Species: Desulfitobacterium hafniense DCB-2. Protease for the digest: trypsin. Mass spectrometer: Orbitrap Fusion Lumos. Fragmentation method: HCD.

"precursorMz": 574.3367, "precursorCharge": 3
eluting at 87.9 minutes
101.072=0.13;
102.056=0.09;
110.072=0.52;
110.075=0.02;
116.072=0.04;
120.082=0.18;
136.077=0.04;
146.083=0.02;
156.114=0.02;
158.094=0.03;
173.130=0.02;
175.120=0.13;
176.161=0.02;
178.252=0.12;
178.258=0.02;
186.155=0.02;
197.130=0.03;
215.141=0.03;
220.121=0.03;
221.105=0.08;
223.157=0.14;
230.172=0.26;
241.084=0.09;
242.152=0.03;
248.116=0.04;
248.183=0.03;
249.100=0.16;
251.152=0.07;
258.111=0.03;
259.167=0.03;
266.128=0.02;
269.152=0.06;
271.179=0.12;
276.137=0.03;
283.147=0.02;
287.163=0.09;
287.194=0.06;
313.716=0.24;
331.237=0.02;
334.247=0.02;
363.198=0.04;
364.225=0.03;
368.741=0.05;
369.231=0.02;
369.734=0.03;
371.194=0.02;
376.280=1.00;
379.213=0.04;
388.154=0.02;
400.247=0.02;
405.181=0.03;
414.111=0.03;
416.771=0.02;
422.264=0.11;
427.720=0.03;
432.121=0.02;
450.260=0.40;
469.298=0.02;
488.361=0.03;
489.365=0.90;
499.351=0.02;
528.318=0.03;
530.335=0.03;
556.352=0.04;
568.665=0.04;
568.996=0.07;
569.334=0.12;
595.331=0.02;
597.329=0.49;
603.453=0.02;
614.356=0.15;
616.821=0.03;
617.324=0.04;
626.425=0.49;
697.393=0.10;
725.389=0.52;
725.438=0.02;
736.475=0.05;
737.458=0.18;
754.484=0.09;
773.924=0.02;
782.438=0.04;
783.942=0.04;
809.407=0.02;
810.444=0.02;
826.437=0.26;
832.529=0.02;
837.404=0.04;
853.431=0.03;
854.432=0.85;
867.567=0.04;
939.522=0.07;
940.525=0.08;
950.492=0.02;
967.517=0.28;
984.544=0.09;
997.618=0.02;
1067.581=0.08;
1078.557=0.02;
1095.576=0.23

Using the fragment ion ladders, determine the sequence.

Precursor at m/z 574.3367 and 3+, hence neutral mass 1719.988 Da.

Starting from water plus a proton (19.018), the y series reads from the C-terminus:
y1 376.280: +357.262 = K(+229.16)
y2 489.365: +113.085 = L/I
y3 626.425: +137.060 = H
y4 754.484: +128.059 = Q
y5 867.567: +113.083 = L/I
Spacing between the final y ion and MH+: 853.43 = a stretch of undetermined residues

b series, read from the N-terminus, beginning at a proton (1.007):
b1 287.194: +286.187 = G with the terminal +229.16
b2 450.260: +163.066 = Y
b3 597.329: +147.069 = F
b4 725.389: +128.060 = Q
b5 854.432: +129.043 = E
b6 967.517: +113.085 = L/I
b7 1095.576: +128.059 = Q
Whole peptide (MH+, less water) minus the last b ion: 607.41 = a stretch of undetermined residues

The matched peptide reads (tmt)-GYFQELQHIK(tmt) and has a calculated mass of 1719.971 Da. Note that the steps do not separate L from I.

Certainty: secure, 99%
Explained peaks: y1 = 376.28; y2 = 489.37; b5 = 854.43; immonium H = 110.07; b4 = 725.39; b3 = 597.33; y3 = 626.43; b2 = 450.26; b6 = 967.52; a5 = 826.44; intact tag = 230.17; y3++ = 313.72; b7 = 1095.58; immonium F = 120.08; y4-NH3 = 737.46; HI-CO internal = 223.16; immonium Q = 101.07; a3 = 569.33; a2 = 422.26; a4 = 697.39; immonium E = 102.06; y4 = 754.48; a7 = 1067.58; a6 isotope = 940.53; HI internal = 251.15; a6 = 939.52; precursor-NH3+++ isotope = 569.00; b1 = 287.19; y4-H2O = 736.48; b5-NH3 = 837.40; y5 = 867.57; precursor-NH3+++ = 568.67; LQH internal = 379.21; b8++ isotope = 617.32; immonium Y = 136.08; FQ internal = 276.14; QE internal = 258.11; FQE internal = 405.18; b8++ = 616.82; LQ internal = 242.15; y4-NH3++ = 369.23; b7-NH3 = 1078.56; QEL internal = 371.19; QH internal = 266.13; b6-NH3 = 950.49